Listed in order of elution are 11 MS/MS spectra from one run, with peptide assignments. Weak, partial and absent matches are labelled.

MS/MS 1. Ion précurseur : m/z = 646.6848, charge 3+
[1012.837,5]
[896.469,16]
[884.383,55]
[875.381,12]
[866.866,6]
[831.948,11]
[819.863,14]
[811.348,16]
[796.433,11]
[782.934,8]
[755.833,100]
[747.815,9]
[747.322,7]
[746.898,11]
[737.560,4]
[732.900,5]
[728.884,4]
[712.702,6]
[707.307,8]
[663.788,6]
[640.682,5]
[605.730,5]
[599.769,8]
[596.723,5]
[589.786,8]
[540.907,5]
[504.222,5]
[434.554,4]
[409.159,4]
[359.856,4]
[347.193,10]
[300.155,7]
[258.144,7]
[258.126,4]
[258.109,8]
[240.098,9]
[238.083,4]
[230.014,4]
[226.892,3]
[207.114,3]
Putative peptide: RIPDRPPATTQTSAVAEK [highly likely]
Modified residues: none | Backbone bonds with an ion: 5 of 17
Marked peaks: y2-H2O 258.144; y3 347.193; p-H2O^3+ 640.682; y14^2+ 728.884; b14^2+ 746.898; b15^2+ 796.433; b16^2+ 831.948; b17^2+ 896.469

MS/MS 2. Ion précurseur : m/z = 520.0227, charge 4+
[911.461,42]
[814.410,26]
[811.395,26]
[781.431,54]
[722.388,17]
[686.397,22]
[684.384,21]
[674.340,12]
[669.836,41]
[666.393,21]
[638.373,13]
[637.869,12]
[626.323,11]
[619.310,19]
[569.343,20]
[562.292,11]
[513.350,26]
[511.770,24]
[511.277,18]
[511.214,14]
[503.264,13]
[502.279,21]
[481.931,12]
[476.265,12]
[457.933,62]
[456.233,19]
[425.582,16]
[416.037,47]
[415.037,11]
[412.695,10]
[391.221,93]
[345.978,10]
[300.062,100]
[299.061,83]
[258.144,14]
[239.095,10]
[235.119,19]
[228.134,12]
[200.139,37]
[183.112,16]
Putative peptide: NIAVNNLTNAQIHAYHQR [highly likely]
Modified residues: none | Backbone bonds with an ion: 7 of 17
Marked peaks: a2 200.139; b2 228.134; y9^2+ 562.292; y10^2+ 619.310; b6 626.323; y11^2+ 669.836; y5 674.340; b7-NH3 722.388; y6 811.395

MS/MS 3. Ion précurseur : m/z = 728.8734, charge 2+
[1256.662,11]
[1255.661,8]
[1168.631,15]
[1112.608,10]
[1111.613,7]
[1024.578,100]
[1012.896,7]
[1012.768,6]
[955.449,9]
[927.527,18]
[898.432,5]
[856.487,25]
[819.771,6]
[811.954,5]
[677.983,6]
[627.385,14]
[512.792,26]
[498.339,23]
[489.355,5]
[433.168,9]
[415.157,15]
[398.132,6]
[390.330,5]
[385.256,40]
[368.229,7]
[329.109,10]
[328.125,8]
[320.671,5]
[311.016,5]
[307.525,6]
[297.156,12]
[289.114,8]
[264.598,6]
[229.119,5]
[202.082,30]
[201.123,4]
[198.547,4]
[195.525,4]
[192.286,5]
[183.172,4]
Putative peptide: SNSGSPAQTELPLR [almost certain]
Modified residues: none | Backbone bonds with an ion: 9 of 13
Marked peaks: b2 202.082; b3 289.114; internal PAQ 297.156; b4-H2O 328.125; b4-NH3 329.109; y3-NH3 368.229; y3 385.256; b5-H2O 415.157; b5 433.168; y4 498.339; y9^2+ 512.792; y5 627.385; y7 856.487; y8 927.527; y9 1024.578; y10 1111.613; y11 1168.631; y12 1255.661; y12 13C 1256.662

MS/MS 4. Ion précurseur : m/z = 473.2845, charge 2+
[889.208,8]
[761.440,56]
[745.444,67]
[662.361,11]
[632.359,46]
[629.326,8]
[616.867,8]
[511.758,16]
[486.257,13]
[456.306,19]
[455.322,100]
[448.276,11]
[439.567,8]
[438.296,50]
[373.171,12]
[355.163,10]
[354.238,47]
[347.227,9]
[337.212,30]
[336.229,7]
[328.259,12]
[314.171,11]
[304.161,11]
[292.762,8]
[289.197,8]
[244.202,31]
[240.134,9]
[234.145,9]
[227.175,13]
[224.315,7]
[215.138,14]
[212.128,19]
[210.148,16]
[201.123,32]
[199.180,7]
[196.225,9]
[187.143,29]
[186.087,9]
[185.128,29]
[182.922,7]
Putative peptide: ALEALTISK [almost certain]
Modified residues: none | Backbone bonds with an ion: 5 of 8
Marked peaks: b2 185.128; y2 234.145; b3 314.171; y3 347.227; y4 448.276; y7 761.440

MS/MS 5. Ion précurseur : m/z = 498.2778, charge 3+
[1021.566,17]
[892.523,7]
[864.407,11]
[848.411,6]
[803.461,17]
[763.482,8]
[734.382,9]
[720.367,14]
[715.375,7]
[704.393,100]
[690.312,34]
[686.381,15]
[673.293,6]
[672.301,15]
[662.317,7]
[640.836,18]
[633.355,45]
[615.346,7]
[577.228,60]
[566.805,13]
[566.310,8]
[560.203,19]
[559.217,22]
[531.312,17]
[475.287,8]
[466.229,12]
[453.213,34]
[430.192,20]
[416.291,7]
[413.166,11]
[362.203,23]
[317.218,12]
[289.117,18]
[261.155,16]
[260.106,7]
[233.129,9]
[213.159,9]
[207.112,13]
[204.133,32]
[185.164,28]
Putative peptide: IVMQEESFIIKR [highly likely]
Modified residues: none | Backbone bonds with an ion: 4 of 11
Marked peaks: a2 185.164; b2 213.159; y9-H2O^2+ 566.310; y9-NH3^2+ 566.805; y10^2+ 640.836; y6 763.482; y7 892.523; y8 1021.566

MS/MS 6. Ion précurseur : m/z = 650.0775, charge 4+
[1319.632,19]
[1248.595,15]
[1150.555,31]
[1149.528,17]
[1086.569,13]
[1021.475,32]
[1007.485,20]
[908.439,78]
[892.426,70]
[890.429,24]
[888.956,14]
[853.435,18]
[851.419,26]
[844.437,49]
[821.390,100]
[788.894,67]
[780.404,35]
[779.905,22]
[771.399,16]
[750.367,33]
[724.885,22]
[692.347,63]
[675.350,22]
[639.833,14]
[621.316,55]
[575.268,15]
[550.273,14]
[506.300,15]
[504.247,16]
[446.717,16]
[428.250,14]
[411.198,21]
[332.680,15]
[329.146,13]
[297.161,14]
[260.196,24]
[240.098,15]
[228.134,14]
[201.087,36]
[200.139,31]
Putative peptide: GAVAHNAAEAEQVAKEIGTEDM[Oxidation]VIK [almost certain]
Modified residues: oxidation on M22 | Backbone bonds with an ion: 17 of 24
Marked peaks: a3 200.139; internal AE 201.087; b3 228.134; y2 260.196; internal AEQ 329.146; b9^2+ 411.198; internal VAKE 428.250; b10^2+ 446.717; y4 506.300; b6 550.273; b12^2+ 575.268; b7 621.316; y11^2+ 639.833; y12^2+ 675.350; b8 692.347; y13^2+ 724.885; y6 750.367; y14-H2O^2+ 779.905; y14-NH3^2+ 780.404; b16^2+ 788.894; b9 821.390; y15-H2O^2+ 844.437; y7 851.419; y15^2+ 853.435; y16^2+ 888.956; y8-H2O 890.429; b10 892.426; y8 908.439; b11 1021.475; y10-CH4SO 1086.569; b12 1149.528; y10 1150.555; b13 1248.595; b14 1319.632

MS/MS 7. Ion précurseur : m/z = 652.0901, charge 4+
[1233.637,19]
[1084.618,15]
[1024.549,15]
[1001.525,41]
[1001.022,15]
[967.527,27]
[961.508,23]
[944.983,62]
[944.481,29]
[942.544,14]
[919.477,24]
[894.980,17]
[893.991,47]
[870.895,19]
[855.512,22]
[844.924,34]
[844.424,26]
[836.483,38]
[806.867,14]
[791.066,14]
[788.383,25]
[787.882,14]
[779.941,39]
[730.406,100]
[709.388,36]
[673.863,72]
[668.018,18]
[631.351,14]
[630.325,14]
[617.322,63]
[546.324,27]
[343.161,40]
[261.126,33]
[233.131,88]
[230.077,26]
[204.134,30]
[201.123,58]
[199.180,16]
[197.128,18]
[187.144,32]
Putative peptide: SLENNNFDLVILGEKC[Carbamidomethyl]KSQLQR [almost certain]
Modified residues: carbamidomethylation on C16 | Backbone bonds with an ion: 11 of 21
Marked peaks: b2 201.123; y10^2+ 617.322; y5 631.351; y11^2+ 673.863; y12^2+ 730.406; y13^2+ 779.941; y14^2+ 836.483; y15^2+ 893.991; y7 919.477; y16^2+ 967.527; y17^2+ 1024.549; y10 1233.637

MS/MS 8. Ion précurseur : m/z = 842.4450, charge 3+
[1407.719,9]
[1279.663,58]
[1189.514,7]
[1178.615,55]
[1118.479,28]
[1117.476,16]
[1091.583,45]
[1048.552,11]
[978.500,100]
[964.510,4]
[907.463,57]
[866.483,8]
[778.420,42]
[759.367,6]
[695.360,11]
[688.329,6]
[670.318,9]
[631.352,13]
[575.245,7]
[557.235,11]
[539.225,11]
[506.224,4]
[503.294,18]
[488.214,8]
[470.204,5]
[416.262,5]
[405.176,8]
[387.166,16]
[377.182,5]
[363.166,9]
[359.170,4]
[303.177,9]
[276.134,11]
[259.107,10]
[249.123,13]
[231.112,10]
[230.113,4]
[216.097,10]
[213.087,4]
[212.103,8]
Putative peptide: LGTASPATQSTTSETLIQLEHIAR [about even]
Marked peaks: y7 866.483; y17^2+ 964.510; y19^2+ 1048.552
Likely also present: EFQTSLAEFQSLQR (2+), giving y2 303.177; b3 405.176; y3 416.262; y4 503.294; b4 506.224; y5 631.352; y6 778.420; y7 907.463; y8 978.500; y9 1091.583; y10 1178.615; y11 1279.663; y12 1407.719

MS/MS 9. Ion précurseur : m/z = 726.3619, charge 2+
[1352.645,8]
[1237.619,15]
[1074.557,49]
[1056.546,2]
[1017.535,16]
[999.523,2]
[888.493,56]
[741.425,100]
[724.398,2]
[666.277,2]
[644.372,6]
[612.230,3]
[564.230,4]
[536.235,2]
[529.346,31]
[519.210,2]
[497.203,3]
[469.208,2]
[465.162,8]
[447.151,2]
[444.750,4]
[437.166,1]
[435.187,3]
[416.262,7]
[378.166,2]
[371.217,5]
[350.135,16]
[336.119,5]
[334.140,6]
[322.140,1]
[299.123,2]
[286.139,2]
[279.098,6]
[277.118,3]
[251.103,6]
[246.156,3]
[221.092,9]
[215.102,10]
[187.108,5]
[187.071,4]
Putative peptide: VDYGEFPDLGLAR [almost certain]
Modified residues: none | Backbone bonds with an ion: 10 of 12
Marked peaks: internal GE 187.071; a2 187.108; b2 215.102; internal YG 221.092; y2 246.156; internal DY-CO 251.103; internal EF 277.118; internal DY 279.098; internal DLG 286.139; internal GEF 334.140; internal DYG 336.119; internal YGE 350.135; y7^2+ 371.217; b3 378.166; y4 416.262; b4 435.187; y8^2+ 444.750; internal DYGE 465.162; internal YGEF 497.203; y5 529.346; a5 536.235; b5 564.230; y6 644.372; y7-NH3 724.398; y7 741.425; y8 888.493; y9-H2O 999.523; y9 1017.535; y10-H2O 1056.546; y10 1074.557; y11 1237.619; y12 1352.645

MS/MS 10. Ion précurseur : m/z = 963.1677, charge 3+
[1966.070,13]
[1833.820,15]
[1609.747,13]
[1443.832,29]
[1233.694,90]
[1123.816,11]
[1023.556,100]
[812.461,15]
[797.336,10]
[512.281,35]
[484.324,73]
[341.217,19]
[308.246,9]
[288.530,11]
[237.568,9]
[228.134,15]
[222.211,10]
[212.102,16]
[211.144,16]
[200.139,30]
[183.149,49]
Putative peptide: NLIEDLGDDAVMGTPIPIPNVNDPVLR [highly likely]
Modified residues: none | Backbone bonds with an ion: 7 of 26
Marked peaks: internal PI-CO 183.149; a2 200.139; internal PI 211.144; internal PN 212.102; b2 228.134; b3 341.217; y4 484.324; y9^2+ 512.281; y7 812.461; y9 1023.556; y11 1233.694; y13 1443.832

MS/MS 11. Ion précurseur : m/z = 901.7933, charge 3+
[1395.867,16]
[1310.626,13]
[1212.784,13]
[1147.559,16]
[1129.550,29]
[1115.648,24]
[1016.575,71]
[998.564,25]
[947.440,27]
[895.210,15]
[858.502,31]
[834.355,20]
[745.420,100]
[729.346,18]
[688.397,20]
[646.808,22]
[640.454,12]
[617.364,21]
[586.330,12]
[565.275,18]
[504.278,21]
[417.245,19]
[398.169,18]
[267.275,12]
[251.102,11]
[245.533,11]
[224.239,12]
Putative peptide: TSGSSTQNALISYFMVGTLGAISAAGAK [highly likely]
Modified residues: none | Backbone bonds with an ion: 12 of 27
Marked peaks: internal SY 251.102; internal SYF 398.169; y5 417.245; y6 504.278; y7 617.364; y8 688.397; y9 745.420; b9 834.355; y10 858.502; b10 947.440; y12-H2O 998.564; y12 1016.575; y13 1115.648; b12-H2O 1129.550; b12 1147.559; b13 1310.626

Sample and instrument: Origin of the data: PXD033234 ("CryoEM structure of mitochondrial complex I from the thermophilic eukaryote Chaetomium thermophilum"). Sample from Thermochaetoides thermophila. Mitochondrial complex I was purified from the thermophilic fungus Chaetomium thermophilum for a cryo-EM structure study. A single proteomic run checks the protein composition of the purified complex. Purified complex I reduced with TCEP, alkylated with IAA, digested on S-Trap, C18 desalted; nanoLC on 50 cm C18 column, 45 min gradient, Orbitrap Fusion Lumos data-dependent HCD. Recorded for this sample: material: purified mitochondrial complex I. The protease here was trypsin. MS instrument: Orbitrap Fusion Lumos | fragmentation: HCD.